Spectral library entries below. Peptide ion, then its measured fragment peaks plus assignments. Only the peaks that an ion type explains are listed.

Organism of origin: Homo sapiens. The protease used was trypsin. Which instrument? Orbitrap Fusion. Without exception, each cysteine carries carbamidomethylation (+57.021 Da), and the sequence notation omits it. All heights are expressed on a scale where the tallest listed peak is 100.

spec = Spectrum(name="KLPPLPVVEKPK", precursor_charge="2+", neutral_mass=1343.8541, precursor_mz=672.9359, x=[129.102, 147.113, 183.149, 195.113, 197.129, 211.144, 226.155, 244.165, 308.197, 398.751, 455.294, 503.822, 504.320, 543.340, 552.345, 553.335, 600.371, 635.377, 796.493, 909.578, 1006.631, 1103.683], int=[33.8, 3.3, 7.3, 3.6, 2.9, 4.5, 6.8, 20.6, 10.7, 10.4, 3.8, 6.0, 6.7, 15.3, 100.0, 9.4, 4.4, 3.6, 35.6, 7.7, 22.3, 28.8], ann=["y1-H2O+", "y1+", "internal LP-CO", "internal PP", "internal PV", "internal LP", "y2-H2O+", "y2+", "internal LPP", "y7++", "y8++", "y9++", "internal PPLPV", "y10-H2O++", "y10++", "internal PVVEK", "y5+", "internal PLPVVE", "y7+", "y8+", "y9+", "y10+"])
P(correct): 0.99

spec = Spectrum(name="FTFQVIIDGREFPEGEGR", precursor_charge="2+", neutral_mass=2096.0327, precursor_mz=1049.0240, x=[120.081, 175.120, 232.141, 249.124, 276.134, 377.182, 418.204, 524.250, 567.271, 623.321, 644.300, 791.366, 1040.017, 1116.505, 1231.547, 1248.549, 1344.616, 1457.700, 1679.851], int=[15.9, 8.5, 26.0, 10.8, 18.1, 8.7, 18.2, 17.7, 100.0, 12.3, 17.9, 18.7, 23.6, 17.8, 11.4, 11.5, 17.5, 22.1, 14.2], ann=["immonium F", "y1+", "y2+", "b2+", "internal FQ", "internal TFQ", "y4+", "b4+", "y10++", "b5+", "y6+", "y7+", "parent-H2O++", "y10-NH3+", "y11-NH3+", "y11+", "y12-NH3+", "y13-NH3+", "b14+"])
P(correct): 0.99